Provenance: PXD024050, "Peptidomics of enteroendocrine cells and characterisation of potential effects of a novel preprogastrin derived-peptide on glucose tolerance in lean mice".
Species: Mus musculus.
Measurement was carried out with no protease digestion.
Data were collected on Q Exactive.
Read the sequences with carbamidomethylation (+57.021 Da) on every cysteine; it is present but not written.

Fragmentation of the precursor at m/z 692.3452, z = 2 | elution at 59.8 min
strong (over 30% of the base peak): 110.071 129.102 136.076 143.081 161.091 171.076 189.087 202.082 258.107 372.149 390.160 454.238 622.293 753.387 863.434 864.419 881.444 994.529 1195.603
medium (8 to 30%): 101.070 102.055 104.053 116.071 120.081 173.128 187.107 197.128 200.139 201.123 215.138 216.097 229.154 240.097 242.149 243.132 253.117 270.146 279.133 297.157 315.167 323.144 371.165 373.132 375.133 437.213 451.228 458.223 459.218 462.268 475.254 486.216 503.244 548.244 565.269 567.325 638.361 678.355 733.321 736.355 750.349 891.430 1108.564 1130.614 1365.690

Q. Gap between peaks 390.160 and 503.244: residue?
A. That is a gap of 113.084, so it matches leucine or isoleucine (L/I) (residue mass 113.084).

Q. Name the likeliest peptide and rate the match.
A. STSNIQDALHGQL 99%

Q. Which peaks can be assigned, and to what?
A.
454.238 → y4
567.325 → y5 +L
638.361 → y6 +A
753.387 → y7 +D
881.444 → y8 +Q
994.529 → y9 +I
1108.564 → y10 +N
1195.603 → y11 +S
189.087 → b2 +ST
390.160 → b4 +SN
503.244 → b5 +I
242.149 → y2-H2O
243.132 → y2-NH3
437.213 → y4-NH3
736.355 → y7-NH3
863.434 → y8-H2O
864.419 → y8-NH3
171.076 → b2-H2O
258.107 → b3-H2O
372.149 → b4-H2O
373.132 → b4-NH3
486.216 → b5-NH3
161.091 → a2
202.082 → int. SN
297.157 → int. SNI-H2O
315.167 → int. SNI
323.144 → int. HGQ
101.070 → immonium Q
110.071 → immonium H

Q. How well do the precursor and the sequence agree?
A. Compared with the calculated m/z (692.3468), the error amounts to -2.3 ppm.

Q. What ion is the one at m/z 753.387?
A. It is y7 at m/z 753.387: the last 7 residues (DALHGQL), charge 1+.